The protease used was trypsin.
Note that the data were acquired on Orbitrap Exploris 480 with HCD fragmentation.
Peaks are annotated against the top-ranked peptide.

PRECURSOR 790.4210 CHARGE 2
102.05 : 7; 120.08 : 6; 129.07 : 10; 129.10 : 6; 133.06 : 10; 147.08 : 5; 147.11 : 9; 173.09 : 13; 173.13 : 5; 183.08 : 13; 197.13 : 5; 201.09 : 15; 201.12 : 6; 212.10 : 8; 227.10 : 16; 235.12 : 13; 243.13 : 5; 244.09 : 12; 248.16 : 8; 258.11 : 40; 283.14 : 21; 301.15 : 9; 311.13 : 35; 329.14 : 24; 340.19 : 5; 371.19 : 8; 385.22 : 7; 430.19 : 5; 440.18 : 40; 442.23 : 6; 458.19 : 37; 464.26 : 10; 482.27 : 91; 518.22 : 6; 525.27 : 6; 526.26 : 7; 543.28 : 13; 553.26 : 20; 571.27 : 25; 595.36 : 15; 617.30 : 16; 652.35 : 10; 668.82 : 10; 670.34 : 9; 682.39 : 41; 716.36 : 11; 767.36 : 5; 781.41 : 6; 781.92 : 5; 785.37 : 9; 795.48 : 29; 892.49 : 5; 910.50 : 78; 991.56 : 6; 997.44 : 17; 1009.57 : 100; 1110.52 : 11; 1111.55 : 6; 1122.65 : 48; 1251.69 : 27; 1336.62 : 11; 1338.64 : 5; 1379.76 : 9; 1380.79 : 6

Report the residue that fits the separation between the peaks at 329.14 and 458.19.
Spacing 129.05 -> glutamate (E), residue mass 129.04.

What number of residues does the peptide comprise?
15 residues in total.

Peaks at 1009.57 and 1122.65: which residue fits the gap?
The gap amounts to 113.08; the matching residue is leucine or isoleucine (L/I) at residue mass 113.08.

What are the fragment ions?
a(1) at 102.05, int. AG at 129.07, y(1)-H2O at 129.10, y(1) at 147.11, a(2) at 173.09, int. IS-CO at 173.13, b(2)-H2O at 183.08, b(2) at 201.09, int. IS at 201.12, int. PH at 235.12, int. EI at 243.13, y(2) at 248.16, b(3) at 258.11, a(4) at 301.15, b(4)-H2O at 311.13, b(4) at 329.14, int. GAEI at 371.19, y(3) at 385.22, a(5) at 430.19, b(5)-H2O at 440.18, b(5) at 458.19, y(4)-H2O at 464.26, y(4) at 482.27, a(6) at 543.28, b(6)-H2O at 553.26, b(6) at 571.27, y(5) at 595.36, b(7) at 670.34, y(6) at 682.39, b(8)-H2O at 767.36, prec-H2O^2+ at 781.41, b(8) at 785.37, y(7) at 795.48, y(8)-H2O at 892.49, y(8) at 910.50, y(9)-H2O at 991.56, y(9) at 1009.57, y(10) at 1122.65, y(11) at 1251.69, y(13) at 1379.76

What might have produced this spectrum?
EAGAEIVDISLPHTK
Estimated confidence: almost certain

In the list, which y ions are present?
y1, y2, y3, y4, y5, y6, y7, y8, y9, y10, y11 and y13.

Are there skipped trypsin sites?
None present.

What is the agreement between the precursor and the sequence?
Expected m/z 790.4199; deviation +1.3 ppm.

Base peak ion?
Peak at m/z 1009.57, assigned y(9): the last 9 residues (VDISLPHTK), charge 1+.